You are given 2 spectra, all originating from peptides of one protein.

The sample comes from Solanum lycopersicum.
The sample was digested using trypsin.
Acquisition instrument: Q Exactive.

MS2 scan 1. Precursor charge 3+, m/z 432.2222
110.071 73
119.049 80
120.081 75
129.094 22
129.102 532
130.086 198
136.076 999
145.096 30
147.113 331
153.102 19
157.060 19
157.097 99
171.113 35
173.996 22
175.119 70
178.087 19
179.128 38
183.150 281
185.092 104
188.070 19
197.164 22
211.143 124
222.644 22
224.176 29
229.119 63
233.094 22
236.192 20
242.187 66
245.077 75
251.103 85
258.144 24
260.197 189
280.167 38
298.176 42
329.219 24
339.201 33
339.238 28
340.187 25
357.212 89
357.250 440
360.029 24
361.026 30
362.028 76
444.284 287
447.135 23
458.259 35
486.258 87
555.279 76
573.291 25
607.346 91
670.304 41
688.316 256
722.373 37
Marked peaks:
  129.10 y1-18
  130.09 y1-17
  136.08 immonium Y
  147.11 y1
  157.10 int SP-28
  179.13 y3^2+
  183.15 int PL-28
  185.09 int SP
  211.14 int PL
  222.64 y4^2+
  224.18 b2-18
  229.12 int LD
  233.09 int YS-18
  242.19 b2
  245.08 int DE
  251.10 int YS
  260.20 y2
  280.17 int SPL-18
  298.18 int SPL
  329.22 a3
  339.20 b3-18
  339.24 y3-18
  340.19 b3-17
  357.21 b3
  357.25 y3
  444.28 y4
  447.14 int DESD
  458.26 a4
  486.26 b4
  555.28 b5-18
  573.29 b5
  607.35 y5
  670.30 b6-18
  688.32 b6
  722.37 y6
Putative peptide: KLDESDYSPLK
Confidence: 99%

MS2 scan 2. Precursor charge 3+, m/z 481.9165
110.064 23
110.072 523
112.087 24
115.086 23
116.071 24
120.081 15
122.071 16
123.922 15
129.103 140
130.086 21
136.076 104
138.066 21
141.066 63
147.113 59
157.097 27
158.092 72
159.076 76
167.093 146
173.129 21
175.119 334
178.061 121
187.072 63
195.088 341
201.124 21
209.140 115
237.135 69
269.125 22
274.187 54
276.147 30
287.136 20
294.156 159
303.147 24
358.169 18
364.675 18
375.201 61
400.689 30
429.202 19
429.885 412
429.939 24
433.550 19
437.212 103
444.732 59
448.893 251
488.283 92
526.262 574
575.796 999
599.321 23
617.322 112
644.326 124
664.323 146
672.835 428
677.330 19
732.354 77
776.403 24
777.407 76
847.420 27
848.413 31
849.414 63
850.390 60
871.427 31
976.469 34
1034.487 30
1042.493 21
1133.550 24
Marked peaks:
  110.07 immonium H
  112.09 immonium R-17
  129.10 a2
  136.08 immonium Y
  157.10 b2
  158.09 y1-17
  167.09 int GH-28
  175.12 y1
  195.09 int GH
  209.14 int HV-28
  237.14 int HV
  276.15 b3-18
  287.14 y2-17
  294.16 b3
  358.17 y3-17
  375.20 y3
  429.89 y10^3+
  444.73 y7^2+
  448.89 y11^3+
  488.28 y4
  526.26 y8^2+
  575.80 y9^2+
  599.32 y5-18
  617.32 y5
  644.33 y10^2+
  664.32 y11-17^2+
  672.84 y11^2+
  732.35 y6
  871.43 y7-17
  1034.49 y8-17
  1133.55 y9-17
Putative peptide: VGHVYRDELAER
Confidence: 99%

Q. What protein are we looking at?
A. Cupin type-1 domain-containing protein (LOC101260540, A0A3Q7H3C7).

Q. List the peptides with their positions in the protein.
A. VGHVYRDELAER (108-119), KLDESDYSPLK (301-311).

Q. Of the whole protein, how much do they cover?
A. Sequence coverage is 5% (23 of 455 residues).